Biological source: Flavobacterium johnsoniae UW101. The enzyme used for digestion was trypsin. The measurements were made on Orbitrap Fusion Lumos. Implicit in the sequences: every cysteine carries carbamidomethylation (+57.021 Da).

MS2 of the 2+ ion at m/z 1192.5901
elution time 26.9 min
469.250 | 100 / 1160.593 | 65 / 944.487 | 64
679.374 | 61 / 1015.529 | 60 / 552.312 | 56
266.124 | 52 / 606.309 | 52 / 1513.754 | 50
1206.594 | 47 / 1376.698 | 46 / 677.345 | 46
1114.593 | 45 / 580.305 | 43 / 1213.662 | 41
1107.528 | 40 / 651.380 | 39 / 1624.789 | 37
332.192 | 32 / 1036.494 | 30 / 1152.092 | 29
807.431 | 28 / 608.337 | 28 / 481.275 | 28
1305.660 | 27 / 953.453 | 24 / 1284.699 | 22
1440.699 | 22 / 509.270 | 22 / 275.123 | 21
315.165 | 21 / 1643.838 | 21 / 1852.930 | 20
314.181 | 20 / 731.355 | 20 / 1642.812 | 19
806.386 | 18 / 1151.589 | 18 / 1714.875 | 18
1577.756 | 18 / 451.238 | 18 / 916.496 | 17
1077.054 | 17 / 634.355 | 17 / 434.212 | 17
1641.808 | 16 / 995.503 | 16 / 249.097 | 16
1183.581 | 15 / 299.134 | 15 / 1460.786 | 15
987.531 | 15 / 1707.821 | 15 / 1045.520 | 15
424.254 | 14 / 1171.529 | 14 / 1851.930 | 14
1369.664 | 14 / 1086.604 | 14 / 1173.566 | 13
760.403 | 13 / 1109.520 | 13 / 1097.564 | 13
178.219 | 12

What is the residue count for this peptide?
Length: 23 residues.

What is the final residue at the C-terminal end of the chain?
Residue: lysine (K).

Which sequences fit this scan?
APSGGPLVQHAVVAM[Oxidation]FEAHHQGK (secure)

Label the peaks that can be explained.
y3 332.19; y4 469.25; y5 606.31; y6 677.35; y7 806.39; y8 953.45; y10 1171.53; y12 1369.66; y13 1440.70; y14 1577.76; b7 580.31; b8 679.37; b9 807.43; b10 944.49; b11 1015.53; b12 1114.59; b13 1213.66; b14 1284.70; y3-H2O 314.18; y3-NH3 315.17; y4-H2O 451.24; y9-CH4SO 1036.49; y10-CH4SO 1107.53; y11-CH4SO 1206.59; y12-CH4SO 1305.66; y13-CH4SO 1376.70; y14-CH4SO 1513.75; y15-CH4SO 1641.81; b12-NH3 1097.56; b17-CH4SO 1643.84; b18-CH4SO 1714.88; b19-CH4SO 1851.93; a7 552.31; a8 651.38; a10 916.50; a11 987.53; a12 1086.60; precursor-CH4SO++ 1160.59; precursor-H2O++ 1183.58; int QH 266.12; int HH 275.12; int PSGG 299.13; int PSGGPL 509.27; y15-CH4SO isotope 1642.81; b19-CH4SO isotope 1852.93